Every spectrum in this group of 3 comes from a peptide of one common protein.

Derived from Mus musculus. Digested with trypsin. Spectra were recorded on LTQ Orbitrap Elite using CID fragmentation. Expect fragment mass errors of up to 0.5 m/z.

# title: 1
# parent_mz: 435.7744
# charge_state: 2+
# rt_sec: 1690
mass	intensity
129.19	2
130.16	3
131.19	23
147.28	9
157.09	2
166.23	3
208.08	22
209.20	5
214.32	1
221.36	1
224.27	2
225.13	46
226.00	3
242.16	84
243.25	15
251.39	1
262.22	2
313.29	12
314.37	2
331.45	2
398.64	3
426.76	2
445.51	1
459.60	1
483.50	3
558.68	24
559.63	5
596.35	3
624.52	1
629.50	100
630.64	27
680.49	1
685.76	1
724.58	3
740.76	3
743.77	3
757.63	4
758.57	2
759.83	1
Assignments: {"y1 +K": 147.28, "y5": 558.68, "y6 +A": 629.50, "y7 +Q": 757.63, "b2 +IQ": 242.16, "b3 +A": 313.29, "b7": 724.58, "y1-H2O": 129.19, "y1-NH3": 130.16, "b2-H2O": 224.27, "b2-NH3": 225.13, "a2": 214.32, "y5 13C": 559.63, "y6 13C": 630.64, "y7 13C": 758.57}
Ranking:
* IQALNALK (confident, 99%)

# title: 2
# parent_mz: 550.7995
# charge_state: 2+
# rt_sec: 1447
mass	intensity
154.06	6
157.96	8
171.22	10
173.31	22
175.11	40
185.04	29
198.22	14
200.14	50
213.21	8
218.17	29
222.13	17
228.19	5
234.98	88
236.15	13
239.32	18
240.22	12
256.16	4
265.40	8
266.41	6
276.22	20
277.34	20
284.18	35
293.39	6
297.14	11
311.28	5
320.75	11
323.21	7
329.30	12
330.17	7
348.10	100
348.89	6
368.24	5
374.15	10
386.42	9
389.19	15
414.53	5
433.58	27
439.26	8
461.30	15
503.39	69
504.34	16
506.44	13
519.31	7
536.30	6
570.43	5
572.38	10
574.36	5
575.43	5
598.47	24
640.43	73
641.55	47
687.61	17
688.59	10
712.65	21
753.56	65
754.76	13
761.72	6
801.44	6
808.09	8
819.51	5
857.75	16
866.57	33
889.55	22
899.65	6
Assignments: {"y1 +R": 175.11, "y2 +T": 276.22, "y3 +I": 389.19, "y4 +N": 503.39, "y5 +H": 640.43, "y5²⁺": 320.75, "y6 +L": 753.56, "y7 +I": 866.57, "b2 +SM[+15.9949]": 234.98, "b3 +I": 348.10, "b4 +L": 461.30, "b5 +H": 598.47, "a5": 570.43, "y4 13C": 504.34, "y6 13C": 754.76}
Ranking:
* SM[+15.9949]ILHNITR (confident, 99%)

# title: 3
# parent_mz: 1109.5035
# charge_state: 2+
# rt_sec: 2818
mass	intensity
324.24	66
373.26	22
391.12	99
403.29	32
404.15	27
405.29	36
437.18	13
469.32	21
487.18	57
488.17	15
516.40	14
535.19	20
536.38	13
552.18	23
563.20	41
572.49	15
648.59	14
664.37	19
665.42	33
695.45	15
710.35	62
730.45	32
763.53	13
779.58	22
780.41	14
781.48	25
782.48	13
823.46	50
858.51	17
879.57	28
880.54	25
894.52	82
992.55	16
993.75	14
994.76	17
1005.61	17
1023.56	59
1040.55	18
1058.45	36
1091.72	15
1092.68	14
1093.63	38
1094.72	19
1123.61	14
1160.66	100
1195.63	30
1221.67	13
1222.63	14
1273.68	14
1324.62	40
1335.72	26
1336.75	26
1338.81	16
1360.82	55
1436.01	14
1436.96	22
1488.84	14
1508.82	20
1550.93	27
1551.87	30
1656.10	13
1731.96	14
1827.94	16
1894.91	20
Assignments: {"y3 +ESR": 391.12, "y5 +GD": 563.20, "y6 +F": 710.35, "y7 +L": 823.46, "y8 +A": 894.52, "y9 +E": 1023.56, "y10 +H": 1160.66, "y11 +L": 1273.68, "y12 +S": 1360.82, "y13 +Q": 1488.84, "y15 +NE": 1731.96, "y16 +Y": 1894.91, "b2 +WH": 324.24, "b3 +Y": 487.18, "b5 +NE": 730.45, "b6 +Q": 858.51, "b8 +SL": 1058.45, "b9 +H": 1195.63, "b10 +E": 1324.62, "b12 +AL": 1508.82, "b15 +FGD": 1827.94, "y3-H2O": 373.26, "y9-H2O": 1005.61, "b3-H2O": 469.32, "b8-H2O": 1040.55, "b3 13C": 488.17}
Ranking:
* WHYNEQSLHEALFGDESR (confident, 99%)

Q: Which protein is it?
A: Armadillo repeat-containing protein 12 (Armc12, Q80X86).

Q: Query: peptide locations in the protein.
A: SMILHNITR (87-95), IQALNALK (128-135), WHYNEQSLHEALFGDESR (272-289).

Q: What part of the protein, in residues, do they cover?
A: Covered residues: 35/340 (10%).